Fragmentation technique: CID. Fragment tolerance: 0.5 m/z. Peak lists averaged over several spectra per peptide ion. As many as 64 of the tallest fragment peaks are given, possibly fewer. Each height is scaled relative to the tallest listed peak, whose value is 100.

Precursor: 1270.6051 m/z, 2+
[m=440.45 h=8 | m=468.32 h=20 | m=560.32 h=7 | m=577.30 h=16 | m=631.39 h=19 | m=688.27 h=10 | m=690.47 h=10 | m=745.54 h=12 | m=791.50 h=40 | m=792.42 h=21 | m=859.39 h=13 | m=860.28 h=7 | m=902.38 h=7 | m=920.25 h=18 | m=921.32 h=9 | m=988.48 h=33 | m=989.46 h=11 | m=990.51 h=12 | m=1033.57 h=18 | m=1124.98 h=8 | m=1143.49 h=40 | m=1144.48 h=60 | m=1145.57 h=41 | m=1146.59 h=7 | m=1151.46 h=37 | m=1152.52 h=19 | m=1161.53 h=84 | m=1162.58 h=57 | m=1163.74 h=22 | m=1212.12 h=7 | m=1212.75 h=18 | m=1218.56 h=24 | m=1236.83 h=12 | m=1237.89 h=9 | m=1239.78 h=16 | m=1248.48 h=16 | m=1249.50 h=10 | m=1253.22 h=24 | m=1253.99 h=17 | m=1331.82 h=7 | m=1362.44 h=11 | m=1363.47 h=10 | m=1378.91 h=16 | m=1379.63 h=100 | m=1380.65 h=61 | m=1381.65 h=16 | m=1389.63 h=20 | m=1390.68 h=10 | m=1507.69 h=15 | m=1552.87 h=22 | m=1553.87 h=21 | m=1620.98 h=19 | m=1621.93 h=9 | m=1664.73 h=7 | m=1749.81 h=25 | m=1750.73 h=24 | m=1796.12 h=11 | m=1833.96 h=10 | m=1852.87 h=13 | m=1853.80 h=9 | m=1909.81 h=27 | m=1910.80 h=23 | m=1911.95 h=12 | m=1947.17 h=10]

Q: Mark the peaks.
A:
440.45  a1
468.32  b1
560.32  y4-NH3
577.30  y4
631.39  b2
688.27  b3
690.47  y5
745.54  b4
791.50  y6
792.42  y6 isotope
859.39  b5
860.28  b5 isotope
902.38  y7-H2O
920.25  y7
921.32  y7 isotope
988.48  b6
989.46  b6 isotope
1033.57  y8
1144.48  y9-NH3
1145.57  y9-NH3 isotope
1151.46  b7
1152.52  b7 isotope
1161.53  y9
1162.58  y9 isotope
1379.63  b9
1380.65  b9 isotope
1389.63  y11
1390.68  y11 isotope
1507.69  b10
1552.87  y12
1553.87  y12 isotope
1620.98  b11
1621.93  b11 isotope
1664.73  y13-NH3
1749.81  b12
1750.73  b12 isotope
1833.96  b13-NH3
1852.87  y15
1853.80  y15 isotope
1909.81  y16
1910.80  y16 isotope

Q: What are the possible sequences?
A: [iTRAQ8plex]-YYGGNEYIDQLETLC[Carbamidomethyl]QNR [very strong, 99%]

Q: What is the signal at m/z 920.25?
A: Identity of m/z 920.25: y7 - the last 7 residues (ETLCQNR), charge 1+.

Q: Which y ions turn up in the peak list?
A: y4, y5, y6, y7, y8, y9, y11, y12, y15 and y16.

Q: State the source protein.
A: Serine hydroxymethyltransferase 3, chloroplastic (SHM3, Q94JQ3), residues 139 to 156.